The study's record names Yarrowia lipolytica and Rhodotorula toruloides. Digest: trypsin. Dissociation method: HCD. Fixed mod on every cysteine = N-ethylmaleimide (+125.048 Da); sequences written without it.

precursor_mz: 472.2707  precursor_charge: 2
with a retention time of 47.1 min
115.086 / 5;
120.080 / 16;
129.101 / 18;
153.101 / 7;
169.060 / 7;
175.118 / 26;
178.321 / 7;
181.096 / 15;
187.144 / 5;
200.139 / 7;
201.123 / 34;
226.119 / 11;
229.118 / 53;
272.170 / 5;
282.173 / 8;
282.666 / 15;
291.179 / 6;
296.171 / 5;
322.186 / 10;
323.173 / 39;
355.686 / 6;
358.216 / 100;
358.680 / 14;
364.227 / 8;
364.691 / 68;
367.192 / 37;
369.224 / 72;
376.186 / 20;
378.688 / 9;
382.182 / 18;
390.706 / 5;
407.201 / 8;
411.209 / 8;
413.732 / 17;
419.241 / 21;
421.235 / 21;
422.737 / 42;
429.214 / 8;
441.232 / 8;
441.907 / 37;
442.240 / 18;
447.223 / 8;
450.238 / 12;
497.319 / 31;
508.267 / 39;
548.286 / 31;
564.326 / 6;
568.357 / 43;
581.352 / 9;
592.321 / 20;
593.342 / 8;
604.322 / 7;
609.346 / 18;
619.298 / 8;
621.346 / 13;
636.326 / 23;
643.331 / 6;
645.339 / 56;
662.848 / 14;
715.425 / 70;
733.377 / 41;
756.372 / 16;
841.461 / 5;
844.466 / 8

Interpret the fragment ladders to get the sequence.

The precursor has m/z 472.2707 and charge 2+, which gives a neutral mass of 942.527 Da.

y-ion ladder, read starting at the C-terminus, from H2O plus a proton (19.018):
y1 175.118: +156.100 = R
y2 272.170: +97.052 = P
y3 369.224: +97.054 = P
y4 497.319: +128.095 = K
y5 568.357: +71.038 = A
y6 715.425: +147.068 = F
y7 844.466: +129.041 = E
MH+ exceeds the last y ion by 99.07, corresponding to V

b series, N-terminal end first, starting from the mass of a proton (1.007):
b2 229.118: +228.111 = a gap that fits D + L/I, or E + V, or M + P (order open)
b3 376.186: +147.068 = F
b4 447.223: +71.037 = A

Matched to VEFAKPPR, 942.529 Da calc.

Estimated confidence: 0.99
Ion assignments: 120.080 is Imm-F | 175.118 is y1 | 200.139 is internal AK | 201.123 is a2 | 229.118 is b2 | 272.170 is y2 | 358.216 is y6^2+ | 369.224 is y3 | 376.186 is b3 | 413.732 is y7-H2O^2+ | 422.737 is y7^2+ | 429.214 is b4-H2O | 447.223 is b4 | 497.319 is y4 | 568.357 is y5 | 715.425 is y6 | 844.466 is y7